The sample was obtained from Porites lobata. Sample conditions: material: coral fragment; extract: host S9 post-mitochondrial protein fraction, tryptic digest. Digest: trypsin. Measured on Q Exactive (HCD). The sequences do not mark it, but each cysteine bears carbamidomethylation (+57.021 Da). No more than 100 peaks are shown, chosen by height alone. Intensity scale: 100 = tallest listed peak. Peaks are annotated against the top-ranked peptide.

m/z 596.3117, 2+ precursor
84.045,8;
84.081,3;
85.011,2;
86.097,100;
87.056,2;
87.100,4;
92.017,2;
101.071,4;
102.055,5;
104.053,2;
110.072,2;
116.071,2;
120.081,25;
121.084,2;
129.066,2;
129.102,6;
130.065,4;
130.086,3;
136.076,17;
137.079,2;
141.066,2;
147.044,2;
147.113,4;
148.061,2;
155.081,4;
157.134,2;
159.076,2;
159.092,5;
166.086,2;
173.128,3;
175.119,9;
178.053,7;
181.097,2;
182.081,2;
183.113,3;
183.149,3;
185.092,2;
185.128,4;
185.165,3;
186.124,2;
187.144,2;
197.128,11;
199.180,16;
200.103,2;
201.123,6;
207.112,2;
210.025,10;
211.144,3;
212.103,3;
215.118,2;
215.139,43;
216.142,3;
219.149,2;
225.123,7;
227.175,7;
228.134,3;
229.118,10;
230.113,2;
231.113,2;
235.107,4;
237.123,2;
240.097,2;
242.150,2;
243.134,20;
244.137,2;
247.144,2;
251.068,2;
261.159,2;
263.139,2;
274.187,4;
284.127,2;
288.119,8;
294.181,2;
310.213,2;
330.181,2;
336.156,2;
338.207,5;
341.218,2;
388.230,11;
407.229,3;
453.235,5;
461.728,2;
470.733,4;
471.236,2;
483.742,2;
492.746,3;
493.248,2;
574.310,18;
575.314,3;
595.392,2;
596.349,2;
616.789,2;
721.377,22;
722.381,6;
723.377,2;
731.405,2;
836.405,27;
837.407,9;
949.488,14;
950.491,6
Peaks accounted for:
- imm(L/I), 86.097
- a(2), 215.139
- y(6), 836.405
- imm(F), 120.081
- y(5), 721.377
- b(2), 243.134
- y(4), 574.310
- int LL-CO, 199.180
- y(7), 949.488
- y(3), 388.230
- int LD, 229.118
- y(6) isotope, 837.407
- y(1), 175.119
- imm(E-H2O), 84.045
- b(2)-H2O, 225.123
- int LL, 227.175
- y(5) isotope, 722.381
- int LD-CO, 201.123
- y(7) isotope, 950.491
- a(1), 102.055
- imm(W), 159.092
- b(3)-H2O, 338.207
- b(4)-H2O, 453.235
- y(2), 274.187
- imm(L/I) isotope, 87.100
- y(4) isotope, 575.314
- a(2) isotope, 216.142
- imm(N), 87.056
- imm(F) isotope, 121.084
- b(2) isotope, 244.137
Leading candidate: ELLDFWNVR
Certainty: high
Calculated mass: 1190.6084 Da
Cleavages seen: 7 of 8
Source protein: Uncharacterized protein (PLOB_00034785, A0ABN8P1V8)
Termini: one end was not made by the enzyme
Order taken from the database: E1-L2